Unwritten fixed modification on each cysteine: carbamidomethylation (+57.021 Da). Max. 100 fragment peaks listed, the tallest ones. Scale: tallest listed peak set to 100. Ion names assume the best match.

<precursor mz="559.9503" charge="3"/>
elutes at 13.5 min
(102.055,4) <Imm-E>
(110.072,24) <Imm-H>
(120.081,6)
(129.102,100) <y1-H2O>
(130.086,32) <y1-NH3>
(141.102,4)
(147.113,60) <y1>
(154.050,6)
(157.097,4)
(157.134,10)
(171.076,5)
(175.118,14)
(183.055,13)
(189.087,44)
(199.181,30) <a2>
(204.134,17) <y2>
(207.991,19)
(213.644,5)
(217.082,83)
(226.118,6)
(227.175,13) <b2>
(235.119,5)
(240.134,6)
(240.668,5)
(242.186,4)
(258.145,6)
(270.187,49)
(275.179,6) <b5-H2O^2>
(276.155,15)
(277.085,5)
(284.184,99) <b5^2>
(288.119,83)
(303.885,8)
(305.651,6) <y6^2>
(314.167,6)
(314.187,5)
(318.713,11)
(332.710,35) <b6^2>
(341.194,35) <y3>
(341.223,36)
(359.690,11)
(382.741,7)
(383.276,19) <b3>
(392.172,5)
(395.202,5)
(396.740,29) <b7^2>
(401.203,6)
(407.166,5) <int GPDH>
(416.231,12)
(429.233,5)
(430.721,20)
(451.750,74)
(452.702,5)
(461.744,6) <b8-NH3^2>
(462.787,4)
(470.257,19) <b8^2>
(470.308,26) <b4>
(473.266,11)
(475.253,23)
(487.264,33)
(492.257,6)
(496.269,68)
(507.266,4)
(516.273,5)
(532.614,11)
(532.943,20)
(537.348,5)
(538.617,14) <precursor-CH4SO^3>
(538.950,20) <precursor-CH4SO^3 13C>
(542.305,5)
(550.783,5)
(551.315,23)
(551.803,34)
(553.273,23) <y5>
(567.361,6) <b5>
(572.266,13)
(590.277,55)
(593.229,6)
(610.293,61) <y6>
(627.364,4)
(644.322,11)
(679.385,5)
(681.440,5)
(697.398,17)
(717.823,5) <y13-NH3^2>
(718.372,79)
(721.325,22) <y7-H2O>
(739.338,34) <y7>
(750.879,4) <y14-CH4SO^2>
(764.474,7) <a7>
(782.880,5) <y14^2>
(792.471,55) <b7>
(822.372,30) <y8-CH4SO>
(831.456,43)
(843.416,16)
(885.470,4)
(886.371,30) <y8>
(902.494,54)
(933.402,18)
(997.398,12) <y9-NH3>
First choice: LLRSPPQM[Oxidation]EGPDHGK
Est. probability: 0.99
Mods: oxidation on M8; Molecular formula: C71H116N22O23S; Precursor mass error: -0.8 ppm; Explained intensity: 43%; Bonds covered: 13 of 14; Protein: Nicotinamide/nicotinic acid mononucleotide adenylyltransferase 3 (NMNAT3, Q96T66); Protein positions: 104-118; Species: Homo sapiens; Observed mass: 1676.829 Da

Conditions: Biological source: Homo sapiens. Sample conditions: material: right atrium biopsy; clinical group: mitral valve regurgitation; fraction: 1. The proteins had been digested by trypsin. Spectra were recorded on Q Exactive using HCD fragmentation.